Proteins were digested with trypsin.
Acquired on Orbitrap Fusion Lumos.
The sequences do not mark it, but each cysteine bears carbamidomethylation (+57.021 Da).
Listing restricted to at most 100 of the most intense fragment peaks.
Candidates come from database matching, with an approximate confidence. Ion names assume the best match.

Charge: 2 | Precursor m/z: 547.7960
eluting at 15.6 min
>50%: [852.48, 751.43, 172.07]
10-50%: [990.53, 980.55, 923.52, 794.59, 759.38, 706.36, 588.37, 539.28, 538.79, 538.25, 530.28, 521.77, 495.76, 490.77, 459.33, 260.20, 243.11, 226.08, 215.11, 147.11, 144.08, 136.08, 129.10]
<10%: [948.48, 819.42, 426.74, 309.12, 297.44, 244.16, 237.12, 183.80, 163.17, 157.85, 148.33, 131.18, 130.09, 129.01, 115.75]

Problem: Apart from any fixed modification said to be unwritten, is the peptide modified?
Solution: None to report.

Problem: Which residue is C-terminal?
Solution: Lysine [K].

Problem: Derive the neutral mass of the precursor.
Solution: Take the m/z, subtract 1.00728, multiply what remains by 2, and you get 1093.577 Da.

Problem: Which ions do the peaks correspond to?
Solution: 852.48 y7, 751.43 y6, 172.07 b2, 243.11 b3, 539.28 parent-NH3^2, 923.52 y8, 490.77 y9^2, 459.33 y4, 588.37 y5, 147.11 y1, 129.10 y1-H2O, 260.20 y2, 215.11 a3, 538.79 parent-H2O^2, 226.08 b3-NH3, 136.08 immonium Y, 144.08 a2, 426.74 y7^2, 948.48 b9, 130.09 y1-NH3

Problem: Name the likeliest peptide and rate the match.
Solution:
1) NGATYEAKIK (very strong, 99%)

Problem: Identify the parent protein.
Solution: Serine protease HTRA1 (HTRA1, Q92743), residues 234 to 243.

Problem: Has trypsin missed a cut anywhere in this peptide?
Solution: The chain stayed uncut after K8, which makes 1.

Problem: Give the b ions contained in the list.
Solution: b2, b3 and b9.